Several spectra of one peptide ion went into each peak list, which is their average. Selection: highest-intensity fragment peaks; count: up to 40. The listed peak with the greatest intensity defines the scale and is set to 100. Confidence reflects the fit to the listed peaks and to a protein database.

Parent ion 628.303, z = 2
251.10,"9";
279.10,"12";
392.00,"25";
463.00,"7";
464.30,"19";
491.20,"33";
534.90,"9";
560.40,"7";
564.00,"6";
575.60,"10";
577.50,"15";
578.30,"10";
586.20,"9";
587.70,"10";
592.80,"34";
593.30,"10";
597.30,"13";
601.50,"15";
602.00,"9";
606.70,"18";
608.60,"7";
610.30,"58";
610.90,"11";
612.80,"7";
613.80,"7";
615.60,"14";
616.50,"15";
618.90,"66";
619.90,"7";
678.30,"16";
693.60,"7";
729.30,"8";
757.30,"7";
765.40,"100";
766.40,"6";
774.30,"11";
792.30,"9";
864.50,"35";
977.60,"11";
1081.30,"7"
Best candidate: DYLVSTIC(cam)ER [99%]
Mods: carbamidomethylation on C8; Chemical formula: C53H86N14O19S; Calculated monoisotopic mass: 1254.5914 Da; Intensity explained: 54%; Source protein: Protein-lysine N-methyltransferase rrg1 (rrg1, P40389); Location: 66-75; Organism: Schizosaccharomyces pombe; Residues the ladder does not order: D1-Y2, C8-E9
What each peak is:
251.10,"9" a2;
279.10,"12" b2;
392.00,"25" b3;
463.00,"7" none;
464.30,"19" y3;
491.20,"33" b4;
534.90,"9" none;
560.40,"7" none;
564.00,"6" none;
575.60,"10" none;
577.50,"15" y4;
578.30,"10" none;
586.20,"9" none;
587.70,"10" none;
592.80,"34" none;
593.30,"10" none;
597.30,"13" none;
601.50,"15" none;
602.00,"9" none;
606.70,"18" none;
608.60,"7" none;
610.30,"58" none;
610.90,"11" none;
612.80,"7" none;
613.80,"7" none;
615.60,"14" none;
616.50,"15" none;
618.90,"66" precursor-H2O(2+);
619.90,"7" none;
678.30,"16" y5;
693.60,"7" none;
729.30,"8" none;
757.30,"7" none;
765.40,"100" y6;
766.40,"6" y6 iso1;
774.30,"11" b7-H2O;
792.30,"9" b7;
864.50,"35" y7;
977.60,"11" y8;
1081.30,"7" b9

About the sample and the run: The sample was obtained from Schizosaccharomyces pombe. How were the ions fragmented? By CID. Fragment m/z values are accurate only to about 0.5.